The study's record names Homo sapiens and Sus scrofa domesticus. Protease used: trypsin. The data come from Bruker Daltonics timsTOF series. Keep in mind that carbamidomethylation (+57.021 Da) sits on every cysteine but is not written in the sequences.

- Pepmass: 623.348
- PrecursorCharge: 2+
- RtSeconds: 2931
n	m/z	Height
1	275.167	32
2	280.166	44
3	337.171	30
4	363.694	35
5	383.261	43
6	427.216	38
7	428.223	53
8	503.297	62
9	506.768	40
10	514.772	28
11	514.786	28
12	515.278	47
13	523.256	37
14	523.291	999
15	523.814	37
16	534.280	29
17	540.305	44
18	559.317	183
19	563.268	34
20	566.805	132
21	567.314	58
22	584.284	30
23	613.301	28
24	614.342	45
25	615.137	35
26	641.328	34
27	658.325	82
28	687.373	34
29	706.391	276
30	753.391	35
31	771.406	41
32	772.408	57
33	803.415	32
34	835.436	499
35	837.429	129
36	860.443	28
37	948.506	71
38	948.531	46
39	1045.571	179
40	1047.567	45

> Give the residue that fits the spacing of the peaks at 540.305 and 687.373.
They sit 147.068 apart, and that matches phenylalanine (F) (residue mass 147.068).

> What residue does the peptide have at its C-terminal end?
K = lysine.

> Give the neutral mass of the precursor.
(m/z − 1.00728) × 2 = 1244.681 Da.

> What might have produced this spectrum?
LSPIEFGNLQK, confident

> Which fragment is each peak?
275.17 = y2 | 280.17 = y5++ | 514.77 = y9-NH3++ | 523.29 = y9++ | 540.31 = b5 | 559.32 = y5 | 566.81 = y10++ | 614.34 = precursor-H2O++ | 658.33 = internal PIEFGN | 687.37 = b6 | 706.39 = y6 | 835.44 = y7 | 948.51 = y8 | 1045.57 = y9

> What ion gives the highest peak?
The ion y9++ accounts for m/z 523.291: the last 9 residues (PIEFGNLQK), charge 2+.

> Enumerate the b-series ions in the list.
b5 and b6.

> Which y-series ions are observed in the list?
y2, y5, y6, y7, y8, y9 and y10.

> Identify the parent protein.
Mucin 5AC, oligomeric mucus/gel-forming (MUC5AC, A0A8W4FM62, Sus scrofa), residues 192 to 202; it is shared, with other genes numbering 9.